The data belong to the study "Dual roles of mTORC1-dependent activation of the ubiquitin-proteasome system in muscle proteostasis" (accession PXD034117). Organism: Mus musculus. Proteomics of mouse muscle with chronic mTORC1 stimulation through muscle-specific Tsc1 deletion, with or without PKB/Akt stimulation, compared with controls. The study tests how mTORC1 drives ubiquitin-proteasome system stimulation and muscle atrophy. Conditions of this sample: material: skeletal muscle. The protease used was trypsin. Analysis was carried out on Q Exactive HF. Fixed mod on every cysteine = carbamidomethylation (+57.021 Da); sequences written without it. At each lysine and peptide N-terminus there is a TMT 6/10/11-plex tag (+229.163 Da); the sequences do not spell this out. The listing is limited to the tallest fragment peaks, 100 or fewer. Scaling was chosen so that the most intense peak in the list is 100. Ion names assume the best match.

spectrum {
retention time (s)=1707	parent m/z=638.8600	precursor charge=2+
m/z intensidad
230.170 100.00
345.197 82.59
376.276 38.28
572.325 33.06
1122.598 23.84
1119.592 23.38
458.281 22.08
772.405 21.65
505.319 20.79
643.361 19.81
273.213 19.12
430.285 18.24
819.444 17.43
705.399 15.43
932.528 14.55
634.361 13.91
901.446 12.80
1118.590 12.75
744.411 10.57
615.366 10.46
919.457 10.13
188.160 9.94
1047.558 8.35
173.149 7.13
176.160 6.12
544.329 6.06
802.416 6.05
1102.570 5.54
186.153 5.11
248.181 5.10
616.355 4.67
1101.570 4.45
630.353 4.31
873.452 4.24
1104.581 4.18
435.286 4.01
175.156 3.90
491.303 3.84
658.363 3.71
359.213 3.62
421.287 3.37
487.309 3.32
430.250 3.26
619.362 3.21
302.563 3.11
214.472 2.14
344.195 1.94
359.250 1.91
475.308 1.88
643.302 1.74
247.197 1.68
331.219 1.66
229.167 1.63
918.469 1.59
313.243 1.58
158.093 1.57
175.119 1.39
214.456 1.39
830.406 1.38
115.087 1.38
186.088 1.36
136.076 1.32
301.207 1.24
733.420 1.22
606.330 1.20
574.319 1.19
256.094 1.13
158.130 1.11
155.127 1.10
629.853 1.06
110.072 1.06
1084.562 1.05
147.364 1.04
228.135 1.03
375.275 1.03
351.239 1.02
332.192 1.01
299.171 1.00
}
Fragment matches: y(1) +K at 376.276; y(2) +E at 505.319; y(3) +E at 634.361; y(4) +A at 705.399; y(5) +N at 819.444; y(6) +I at 932.528; b(1) +D at 345.197; b(2) +I at 458.281; b(3) +N at 572.325; b(4) +A at 643.361; b(5) +E at 772.405; b(6) +E at 901.446; y(1)-NH3 at 359.250; y(2)-H2O at 487.309; y(3)-H2O at 616.355; y(4)-H2O++ at 344.195; y(5)-NH3 at 802.416; a(2) at 430.285; a(3) at 544.329; a(4) at 615.366; a(5) at 744.411; a(6) at 873.452; precursor-H2O++ at 629.853; precursor-NH3++ at 630.353; int NA-CO at 158.093; int NA at 186.088; int IN at 228.135; int INA at 299.171; cleaved tag at 230.170
Top candidate: DINAEEK (65%); else DLNAEEK (25%)
The sequence fits with Ile and with Leu.
Precursor neutral mass: 1275.705 Da